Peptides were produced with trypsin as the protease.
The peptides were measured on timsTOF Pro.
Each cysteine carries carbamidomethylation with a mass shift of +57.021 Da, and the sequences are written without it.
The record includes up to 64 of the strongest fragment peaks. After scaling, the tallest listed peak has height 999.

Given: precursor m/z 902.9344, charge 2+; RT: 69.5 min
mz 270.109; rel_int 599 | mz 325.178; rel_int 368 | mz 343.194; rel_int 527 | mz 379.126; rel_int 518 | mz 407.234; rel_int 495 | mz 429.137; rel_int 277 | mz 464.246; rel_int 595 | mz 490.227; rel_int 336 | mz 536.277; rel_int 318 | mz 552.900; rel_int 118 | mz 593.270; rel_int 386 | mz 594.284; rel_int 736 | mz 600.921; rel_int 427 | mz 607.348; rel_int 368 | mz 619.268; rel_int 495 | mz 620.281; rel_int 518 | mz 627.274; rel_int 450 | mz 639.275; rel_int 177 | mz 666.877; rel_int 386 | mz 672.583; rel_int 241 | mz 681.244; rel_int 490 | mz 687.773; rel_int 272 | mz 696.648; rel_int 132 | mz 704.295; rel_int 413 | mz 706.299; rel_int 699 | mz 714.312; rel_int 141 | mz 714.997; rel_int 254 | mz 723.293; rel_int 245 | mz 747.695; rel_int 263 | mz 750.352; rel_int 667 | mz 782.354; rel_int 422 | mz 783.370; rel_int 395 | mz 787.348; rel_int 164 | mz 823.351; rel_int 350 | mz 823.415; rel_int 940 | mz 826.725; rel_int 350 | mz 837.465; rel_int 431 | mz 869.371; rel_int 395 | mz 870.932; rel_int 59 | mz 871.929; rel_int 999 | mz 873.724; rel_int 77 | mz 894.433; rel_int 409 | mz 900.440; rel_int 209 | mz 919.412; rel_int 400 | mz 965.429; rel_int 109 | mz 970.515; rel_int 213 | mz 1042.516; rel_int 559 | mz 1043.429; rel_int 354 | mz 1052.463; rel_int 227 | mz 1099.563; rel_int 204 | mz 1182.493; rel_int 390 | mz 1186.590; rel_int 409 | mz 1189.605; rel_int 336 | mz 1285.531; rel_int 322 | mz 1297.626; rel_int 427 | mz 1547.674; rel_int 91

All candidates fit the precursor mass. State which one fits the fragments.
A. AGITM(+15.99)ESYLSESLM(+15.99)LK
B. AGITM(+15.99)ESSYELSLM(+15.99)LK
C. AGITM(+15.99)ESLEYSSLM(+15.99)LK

A: AGITM(+15.99)ESYLSESLM(+15.99)LK. Count of matched b and y ions: 11 for A, 9 for B and 9 for C.

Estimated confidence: 0.99
Fragment ions:
| m/z | ion |
|---|---|
| 407.234 | y3 +M(+15.99)LK |
| 607.348 | y5 +SL |
| 823.415 | y7 +SE |
| 1099.563 | y9 +YL |
| 1186.590 | y10 +S |
| 782.354 | y13 2+ +TM(+15.99)E |
| 343.194 | b4 |
| 490.227 | b5 +M(+15.99) |
| 619.268 | b6 +E |
| 706.299 | b7 +S |
| 869.371 | b8 +Y |
| 1297.626 | y11-H2O |
| 870.932 | precursor-CH4SO 2+ |